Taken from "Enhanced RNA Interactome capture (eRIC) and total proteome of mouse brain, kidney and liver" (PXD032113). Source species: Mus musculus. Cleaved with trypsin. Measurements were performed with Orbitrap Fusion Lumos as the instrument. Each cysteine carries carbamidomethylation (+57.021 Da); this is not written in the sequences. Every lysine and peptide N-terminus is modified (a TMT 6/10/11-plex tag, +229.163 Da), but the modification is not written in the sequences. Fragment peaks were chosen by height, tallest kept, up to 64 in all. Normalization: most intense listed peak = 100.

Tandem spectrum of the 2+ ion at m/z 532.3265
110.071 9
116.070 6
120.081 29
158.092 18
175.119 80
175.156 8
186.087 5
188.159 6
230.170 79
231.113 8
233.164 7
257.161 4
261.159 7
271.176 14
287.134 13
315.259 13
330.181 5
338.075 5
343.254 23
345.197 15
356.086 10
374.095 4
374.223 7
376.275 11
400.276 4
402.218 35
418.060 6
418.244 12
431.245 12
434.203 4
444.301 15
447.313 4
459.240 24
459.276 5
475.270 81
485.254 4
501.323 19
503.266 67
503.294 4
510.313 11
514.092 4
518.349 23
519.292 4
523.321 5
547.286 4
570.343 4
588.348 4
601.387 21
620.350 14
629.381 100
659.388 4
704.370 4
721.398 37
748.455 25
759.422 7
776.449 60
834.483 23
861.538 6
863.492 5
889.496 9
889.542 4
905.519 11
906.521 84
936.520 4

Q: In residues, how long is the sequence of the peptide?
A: 7 residues in total.

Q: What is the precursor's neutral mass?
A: It is 1062.638 Da, since (m/z − 1.00728) × 2 gives that value.

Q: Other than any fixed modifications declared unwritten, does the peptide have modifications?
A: No, none.

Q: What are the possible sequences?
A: LTGQFIR, almost certain

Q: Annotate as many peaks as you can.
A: b4 at 629.381 | y1 at 175.119 | tag ion at 230.170 | b5 at 776.449 | y6 at 721.398 | imm(F) at 120.081 | a5 at 748.455 | b1 at 343.254 | a4 at 601.387 | b3 at 501.323 | y1-NH3 at 158.092 | b2 at 444.301 | y5 at 620.350 | y2-NH3 at 271.176 | a1 at 315.259 | internal-TGQ at 287.134 | y3-NH3 at 418.244 | b5-NH3 at 759.422 | parent-H2O 2+ at 523.321 | internal-TGQF at 434.203 | y6-NH3 at 704.370

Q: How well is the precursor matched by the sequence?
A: Calculated m/z 532.3267 implies an error of -0.4 ppm.

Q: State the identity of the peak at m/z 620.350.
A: m/z 620.350 represents y5, namely the last 5 residues (GQFIR), charge 1+.

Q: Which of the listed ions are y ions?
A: y1, y5 and y6.

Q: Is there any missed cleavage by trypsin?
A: No site was missed.